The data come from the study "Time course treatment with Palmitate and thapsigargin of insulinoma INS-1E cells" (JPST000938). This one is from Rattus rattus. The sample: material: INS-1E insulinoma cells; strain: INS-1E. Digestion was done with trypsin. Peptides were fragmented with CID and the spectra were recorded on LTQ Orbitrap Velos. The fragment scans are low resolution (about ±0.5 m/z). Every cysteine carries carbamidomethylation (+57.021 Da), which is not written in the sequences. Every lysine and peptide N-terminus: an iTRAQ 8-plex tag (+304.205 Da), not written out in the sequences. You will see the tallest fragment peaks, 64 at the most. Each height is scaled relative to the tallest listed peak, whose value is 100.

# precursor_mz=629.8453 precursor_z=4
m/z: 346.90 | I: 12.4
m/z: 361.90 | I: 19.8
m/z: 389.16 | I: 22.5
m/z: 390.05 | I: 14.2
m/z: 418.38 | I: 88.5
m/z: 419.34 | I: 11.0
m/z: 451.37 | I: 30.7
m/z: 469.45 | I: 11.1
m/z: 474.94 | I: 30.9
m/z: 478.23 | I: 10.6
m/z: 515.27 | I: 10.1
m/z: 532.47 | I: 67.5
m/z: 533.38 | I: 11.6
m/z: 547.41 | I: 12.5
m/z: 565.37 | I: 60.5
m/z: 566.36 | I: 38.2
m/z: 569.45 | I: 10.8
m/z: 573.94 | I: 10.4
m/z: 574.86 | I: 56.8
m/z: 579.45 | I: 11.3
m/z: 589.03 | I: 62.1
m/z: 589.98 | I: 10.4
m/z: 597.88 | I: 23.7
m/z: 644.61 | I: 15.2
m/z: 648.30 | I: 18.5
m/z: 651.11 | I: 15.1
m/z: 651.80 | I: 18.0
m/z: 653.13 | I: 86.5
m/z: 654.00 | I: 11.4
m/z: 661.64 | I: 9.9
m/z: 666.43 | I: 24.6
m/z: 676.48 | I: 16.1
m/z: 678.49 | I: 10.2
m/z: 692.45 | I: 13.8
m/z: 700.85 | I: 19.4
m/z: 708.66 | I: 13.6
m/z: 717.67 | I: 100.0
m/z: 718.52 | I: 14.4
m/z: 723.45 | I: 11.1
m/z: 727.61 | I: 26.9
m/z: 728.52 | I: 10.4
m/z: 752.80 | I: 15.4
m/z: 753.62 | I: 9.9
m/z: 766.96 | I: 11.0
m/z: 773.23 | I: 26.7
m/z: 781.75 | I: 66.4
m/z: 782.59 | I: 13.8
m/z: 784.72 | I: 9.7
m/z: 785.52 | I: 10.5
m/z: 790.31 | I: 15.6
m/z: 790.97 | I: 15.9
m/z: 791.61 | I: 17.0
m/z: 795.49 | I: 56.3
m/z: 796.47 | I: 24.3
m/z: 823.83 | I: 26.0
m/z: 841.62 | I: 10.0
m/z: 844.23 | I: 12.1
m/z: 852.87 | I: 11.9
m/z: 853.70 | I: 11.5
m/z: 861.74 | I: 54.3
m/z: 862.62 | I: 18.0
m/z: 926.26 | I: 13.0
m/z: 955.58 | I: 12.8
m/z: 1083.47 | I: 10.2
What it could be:
- LFTECQEQLDILRDK	99%
Chemical formula: C96[13C]14H182N28[15N]2O34S
Error: -1.8 ppm
From protein: Protein HIRA (Hira, A0ABK0LY86)
Protein positions: 1047-1061
Observed mass: 2515.352 Da
Order taken from the database: L1-F2
Explained peaks: 717.67: y9 2+, 418.38: b1 or y4 2+, 653.13: y8 2+, 532.47: y6 2+, 781.75: y10 2+, 589.03: y7 2+, 565.37: b2, 574.86: y11 3+, 795.49: b4, 861.74: y11 2+, 566.36: y2, 474.94: y5 2+, 451.37: y1, 727.61: b9 2+, 666.43: b3, 796.47: b4 isotope, 361.90: y3 2+, 926.26: y12 2+, 955.58: b5, 547.41: b2-H2O, 841.62: b11 2+